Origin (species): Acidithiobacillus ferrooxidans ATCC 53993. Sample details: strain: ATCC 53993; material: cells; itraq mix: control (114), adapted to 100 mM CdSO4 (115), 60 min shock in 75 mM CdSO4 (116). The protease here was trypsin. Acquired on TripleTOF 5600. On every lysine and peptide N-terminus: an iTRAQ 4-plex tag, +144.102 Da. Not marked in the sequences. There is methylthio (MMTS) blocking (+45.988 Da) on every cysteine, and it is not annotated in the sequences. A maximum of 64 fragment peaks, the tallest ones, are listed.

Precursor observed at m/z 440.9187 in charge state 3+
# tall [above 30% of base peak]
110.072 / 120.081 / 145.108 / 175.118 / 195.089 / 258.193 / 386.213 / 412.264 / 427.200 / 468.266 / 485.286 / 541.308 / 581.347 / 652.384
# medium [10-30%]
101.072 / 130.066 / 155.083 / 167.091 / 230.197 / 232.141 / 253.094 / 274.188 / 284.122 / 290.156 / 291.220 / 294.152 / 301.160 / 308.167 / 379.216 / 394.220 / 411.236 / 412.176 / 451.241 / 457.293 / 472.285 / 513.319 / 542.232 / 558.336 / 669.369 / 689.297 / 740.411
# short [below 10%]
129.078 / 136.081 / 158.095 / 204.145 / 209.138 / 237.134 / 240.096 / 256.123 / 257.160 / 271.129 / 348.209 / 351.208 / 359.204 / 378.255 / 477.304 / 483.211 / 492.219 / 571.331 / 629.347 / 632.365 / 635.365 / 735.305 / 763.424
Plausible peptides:
1) LPGEQAIGHVR, probability 0.99
Modified residues: only the fixed ones
Chemical formula: C55[13C]3H97N18[15N]O16
Theoretical neutral mass: 1319.7432 Da
Mass error: -6.7 ppm
Explained intensity: 54%
Bond coverage: 8 of 10
Order not shown by the fragments: P2-G3, G8-H9
Interpreted peaks: y1 175.118, y2 274.188, y4 468.266, y5 581.347, y6 652.384, b1 258.193, b3 412.264, b4 541.308, b5 669.369, b6 740.411, y1-NH3 158.095, y2-NH3 257.160, y3-NH3 394.220, y4-NH3 451.241, y6-NH3 635.365, y7-NH3 763.424, a1 230.197, int. GH-CO 167.091, int. GH 195.089, int. HV-CO 209.138, int. HV 237.134, int. PGE 284.122, int. GHV 294.152, imm H 110.072, cleaved tag 145.108